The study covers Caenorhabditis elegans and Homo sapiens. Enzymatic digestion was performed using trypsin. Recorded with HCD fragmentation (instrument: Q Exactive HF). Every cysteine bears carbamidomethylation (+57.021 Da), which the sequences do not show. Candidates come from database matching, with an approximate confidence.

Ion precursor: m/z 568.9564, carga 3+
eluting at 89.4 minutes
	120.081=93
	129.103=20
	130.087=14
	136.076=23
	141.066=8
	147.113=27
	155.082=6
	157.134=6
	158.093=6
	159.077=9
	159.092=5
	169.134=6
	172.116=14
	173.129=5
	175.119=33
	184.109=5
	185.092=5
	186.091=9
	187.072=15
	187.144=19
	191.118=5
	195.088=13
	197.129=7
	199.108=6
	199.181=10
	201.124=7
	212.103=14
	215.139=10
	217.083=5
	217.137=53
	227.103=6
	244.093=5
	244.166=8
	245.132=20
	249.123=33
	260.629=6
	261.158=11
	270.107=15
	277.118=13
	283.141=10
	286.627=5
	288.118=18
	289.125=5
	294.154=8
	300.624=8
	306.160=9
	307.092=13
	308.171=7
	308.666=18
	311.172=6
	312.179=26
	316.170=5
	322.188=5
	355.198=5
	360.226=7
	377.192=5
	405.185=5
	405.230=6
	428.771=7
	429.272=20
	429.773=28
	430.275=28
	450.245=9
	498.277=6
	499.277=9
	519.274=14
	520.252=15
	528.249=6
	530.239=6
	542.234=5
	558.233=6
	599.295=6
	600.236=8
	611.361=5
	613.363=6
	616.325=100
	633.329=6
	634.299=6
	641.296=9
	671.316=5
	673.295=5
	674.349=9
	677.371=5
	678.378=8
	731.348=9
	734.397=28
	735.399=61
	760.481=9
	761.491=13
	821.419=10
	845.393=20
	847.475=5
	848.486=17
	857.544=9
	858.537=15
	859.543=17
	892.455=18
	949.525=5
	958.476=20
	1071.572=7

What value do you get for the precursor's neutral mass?
It comes to 1703.847 Da, via (m/z − 1.00728) × 3.

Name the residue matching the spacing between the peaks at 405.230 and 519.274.
A difference of 114.044 is observed; it matches asparagine (N), residue mass 114.043.

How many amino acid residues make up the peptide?
15 amino acid residues.

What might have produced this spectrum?
NPEVGHILNDPNVMR (prob. 99%)

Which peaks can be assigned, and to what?
- y1, 175.119
- y2, 306.160
- y3, 405.230
- y4, 519.274
- y5, 616.325
- y5²⁺, 308.666
- y6, 731.348
- y7, 845.393
- y8, 958.476
- y9, 1071.572
- y11²⁺, 633.329
- b2, 212.103
- b6, 634.299
- y1-NH3, 158.093
- y5-NH3, 599.295
- y12-NH3²⁺, 674.349
- a2, 184.109
- internal VGH, 294.154
- internal GHI, 308.171
- internal PNV, 311.172
- internal PEVGH, 520.252

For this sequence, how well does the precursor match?
The theoretical m/z is 568.9544, which gives an error of +3.5 ppm.

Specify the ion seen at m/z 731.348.
mz=731.348; ion=y6; description=the last 6 residues (DPNVMR), charge 1+

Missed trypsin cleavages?
Zero.